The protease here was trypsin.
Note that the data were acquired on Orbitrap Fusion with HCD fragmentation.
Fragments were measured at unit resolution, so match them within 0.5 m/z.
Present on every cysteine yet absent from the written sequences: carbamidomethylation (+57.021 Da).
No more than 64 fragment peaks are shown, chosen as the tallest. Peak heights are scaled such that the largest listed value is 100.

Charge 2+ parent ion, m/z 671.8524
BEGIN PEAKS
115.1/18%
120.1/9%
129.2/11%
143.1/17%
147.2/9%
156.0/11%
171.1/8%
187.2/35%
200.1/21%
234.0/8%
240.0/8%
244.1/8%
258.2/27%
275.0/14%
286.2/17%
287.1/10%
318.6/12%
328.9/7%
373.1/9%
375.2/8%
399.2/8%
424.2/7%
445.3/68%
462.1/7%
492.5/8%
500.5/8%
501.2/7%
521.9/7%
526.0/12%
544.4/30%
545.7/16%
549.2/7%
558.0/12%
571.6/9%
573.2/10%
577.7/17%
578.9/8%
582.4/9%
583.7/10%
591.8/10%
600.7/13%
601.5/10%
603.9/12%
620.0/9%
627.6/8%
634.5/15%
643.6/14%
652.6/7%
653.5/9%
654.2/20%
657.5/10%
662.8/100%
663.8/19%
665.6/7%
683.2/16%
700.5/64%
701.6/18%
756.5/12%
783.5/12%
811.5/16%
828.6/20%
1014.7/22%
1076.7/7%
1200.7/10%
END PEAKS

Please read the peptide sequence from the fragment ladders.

Taking the precursor at m/z 671.8524 with its charge of 2+, we get a neutral mass of 1341.690 Da.

We read the y series from the C-terminus, starting from water plus a proton (19.018):
y1 147.2: +128.2 = K/Q
y2 275.0: +127.8 = K/Q
y4 445.3: +170.3 = possibly A + V, or G + L/I
y5 544.4: +99.1 = V
y6 643.6: +99.2 = V
y7 700.5: +56.9 = G
y8 828.6: +128.1 = K/Q
y? 1014.7: +186.1 = possibly W, or A + D, or E + G, or S + V
y? 1200.7: +186.0 = possibly W, or A + D, or E + G, or S + V
Whole peptide (MH+) minus the last y ion: 142.0 = maybe A + A

Starting from a proton (1.007), the b series reads from the N-terminus:
b? 143.1: +142.1 = maybe A + A
b? 200.1: +57.0 = G
b? 328.9: +128.8 = E

That gives [142.1]GE[186.1](K/Q)GVV[170.3](K/Q)(K/Q); these steps do not settle the rest.

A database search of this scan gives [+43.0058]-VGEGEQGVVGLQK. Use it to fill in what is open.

Gap 142.1 -> [+43.0058]-V (142.074)
Gap 186.1 -> GE (186.064)
Gap 170.3 -> GL (170.106)
Its calculated mass is 1341.689 Da, and the precursor gives 1341.690.

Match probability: 85%
Fragment annotation: a1 = 115.1, y1-H2O = 129.2, b1 = 143.1, y1 = 147.2, b2 = 200.1, y2-NH3 = 258.2, y2 = 275.0, b3 = 328.9, y4 = 445.3, y5 = 544.4, y6 = 643.6, parent-H2O++ = 662.8, y7 = 700.5, y7 M+1 = 701.6, y8-NH3 = 811.5, y8 = 828.6, y10 = 1014.7, y12 = 1200.7